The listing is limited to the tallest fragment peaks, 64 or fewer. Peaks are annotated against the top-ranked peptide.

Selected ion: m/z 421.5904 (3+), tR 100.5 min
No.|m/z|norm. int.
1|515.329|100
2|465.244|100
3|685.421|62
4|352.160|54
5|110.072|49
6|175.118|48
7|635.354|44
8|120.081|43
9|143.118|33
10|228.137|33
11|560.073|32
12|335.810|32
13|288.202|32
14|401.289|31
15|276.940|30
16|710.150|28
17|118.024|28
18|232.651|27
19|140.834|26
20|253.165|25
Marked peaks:
175.118  y1 +R
288.202  y2 +L
401.289  y3 +L
515.329  y4 +N
352.160  b3 +HDV
465.244  b4 +L
635.354  b6 +IG
110.072  immonium H
Possible sequences:
- HDVLIGINLLR (99%)
Modifications: none; Theoretical neutral mass: 1261.7507 Da; Protein match: UvrABC system protein B (uvrB, A0ABM5M1J6); Residues: 496-506; Taxon: Bacillus atrophaeus; Order not shown by the fragments: H1-V3, I5-G6

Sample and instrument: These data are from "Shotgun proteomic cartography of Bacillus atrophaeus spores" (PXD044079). The biological source of the sample is Bacillus atrophaeus ATCC 9372. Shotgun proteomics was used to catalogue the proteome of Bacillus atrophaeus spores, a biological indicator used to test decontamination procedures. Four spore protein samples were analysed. The sample: strain: ATCC 9372; material: spores; extract: SDS-PAGE single band, trypsin digest. Enzymatic digestion was performed using trypsin. The experiment used Q Exactive HF as its mass spectrometer.